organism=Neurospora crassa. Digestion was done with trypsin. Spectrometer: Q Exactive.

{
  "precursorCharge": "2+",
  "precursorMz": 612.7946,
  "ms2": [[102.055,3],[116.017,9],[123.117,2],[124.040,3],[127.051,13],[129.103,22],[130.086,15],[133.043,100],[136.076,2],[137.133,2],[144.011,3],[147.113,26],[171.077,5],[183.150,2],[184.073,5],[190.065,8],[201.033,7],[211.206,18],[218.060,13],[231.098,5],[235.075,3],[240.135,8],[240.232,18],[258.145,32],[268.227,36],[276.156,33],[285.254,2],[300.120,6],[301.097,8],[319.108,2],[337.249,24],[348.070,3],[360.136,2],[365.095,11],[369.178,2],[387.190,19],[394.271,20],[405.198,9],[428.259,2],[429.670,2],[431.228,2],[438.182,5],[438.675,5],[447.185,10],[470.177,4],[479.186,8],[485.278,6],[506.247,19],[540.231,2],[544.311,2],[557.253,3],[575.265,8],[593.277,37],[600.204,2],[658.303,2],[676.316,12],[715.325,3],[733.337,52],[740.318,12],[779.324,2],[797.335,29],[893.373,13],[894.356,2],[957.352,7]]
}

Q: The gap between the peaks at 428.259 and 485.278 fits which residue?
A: Here the gap is 57.019, a match for glycine (G) with its residue mass of 57.021.

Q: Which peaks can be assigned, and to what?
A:
  147.113 y1
  276.156 y2
  405.198 y3
  506.247 y4
  593.277 y5
  740.318 y6
  797.335 y7
  479.186 y8(2+)
  268.227 b1
  428.259 b2
  485.278 b3
  129.103 y1-H2O
  130.086 y1-NH3
  258.145 y2-H2O
  387.190 y3-H2O
  575.265 y5-H2O
  676.316 y6-CH4SO
  733.337 y7-CH4SO
  779.324 y7-H2O
  893.373 y8-CH4SO
  447.185 y8-CH4SO(2+)
  470.177 y8-H2O(2+)
  240.232 a1
  190.065 int C[Carbamidomethyl]G-CO
  218.060 int C[Carbamidomethyl]G
  231.098 int TE
  235.075 int M[Oxidation]S
  365.095 int C[Carbamidomethyl]GM[Oxidation]
  102.055 immonium E
  133.043 immonium C(cam)

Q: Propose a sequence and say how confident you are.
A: [Myristoyl]-GC[Carbamidomethyl]GM[Oxidation]STEEK
Match confidence: strong, 90%
Alternative assignments: nothing close

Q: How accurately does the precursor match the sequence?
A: The calculated m/z is 612.7962, so the error is -2.5 ppm.

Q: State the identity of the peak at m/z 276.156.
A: The peak at m/z 276.156 is y2: the last 2 residues (EK), charge 1+.

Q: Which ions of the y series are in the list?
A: y1, y2, y3, y4, y5, y6, y7 and y8.